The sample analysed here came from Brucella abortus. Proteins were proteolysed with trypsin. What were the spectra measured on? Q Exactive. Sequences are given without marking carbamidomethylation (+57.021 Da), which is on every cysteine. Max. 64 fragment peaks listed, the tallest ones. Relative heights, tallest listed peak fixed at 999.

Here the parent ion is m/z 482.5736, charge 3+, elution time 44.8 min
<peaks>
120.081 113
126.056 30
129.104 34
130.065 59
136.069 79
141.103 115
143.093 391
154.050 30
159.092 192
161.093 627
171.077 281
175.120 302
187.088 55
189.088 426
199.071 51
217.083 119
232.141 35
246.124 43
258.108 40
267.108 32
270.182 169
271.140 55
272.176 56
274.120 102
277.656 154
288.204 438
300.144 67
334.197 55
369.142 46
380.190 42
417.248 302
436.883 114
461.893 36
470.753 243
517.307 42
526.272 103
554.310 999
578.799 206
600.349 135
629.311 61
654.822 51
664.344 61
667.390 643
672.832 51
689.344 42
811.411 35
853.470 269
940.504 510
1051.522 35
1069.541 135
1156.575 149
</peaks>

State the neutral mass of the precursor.
1444.699 Da, calculated as (m/z − 1.00728) × 3.

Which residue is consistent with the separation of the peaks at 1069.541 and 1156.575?
The gap is 87.034, which matches serine (S), residue mass 87.032.

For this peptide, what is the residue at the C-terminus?
Arginine (R)

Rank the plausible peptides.
TSTSESWLHEIR (99%)

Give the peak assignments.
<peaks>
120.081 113 unassigned
126.056 30 unassigned
129.104 34 unassigned
130.065 59 unassigned
136.069 79 unassigned
141.103 115 unassigned
143.093 391 unassigned
154.050 30 unassigned
159.092 192 Imm-W
161.093 627 a2
171.077 281 b2-H2O
175.120 302 y1
187.088 55 unassigned
189.088 426 b2
199.071 51 internal-SE-H2O
217.083 119 internal-SE
232.141 35 unassigned
246.124 43 internal-SW-CO
258.108 40 unassigned
267.108 32 internal-HE
270.182 169 unassigned
271.140 55 unassigned
272.176 56 unassigned
274.120 102 internal-SW
277.656 154 y4++
288.204 438 y2
300.144 67 unassigned
334.197 55 y5++
369.142 46 unassigned
380.190 42 unassigned
417.248 302 y3
436.883 114 unassigned
461.893 36 unassigned
470.753 243 y7++
517.307 42 unassigned
526.272 103 y8-H2O++
554.310 999 y4
578.799 206 y9++
600.349 135 unassigned
629.311 61 y10++
654.822 51 unassigned
664.344 61 unassigned
667.390 643 y5
672.832 51 y11++
689.344 42 unassigned
811.411 35 unassigned
853.470 269 y6
940.504 510 y7
1051.522 35 y8-H2O
1069.541 135 y8
1156.575 149 y9
</peaks>

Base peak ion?
m/z 554.310 is labelled y4, which refers to the last 4 residues (HEIR), charge 1+.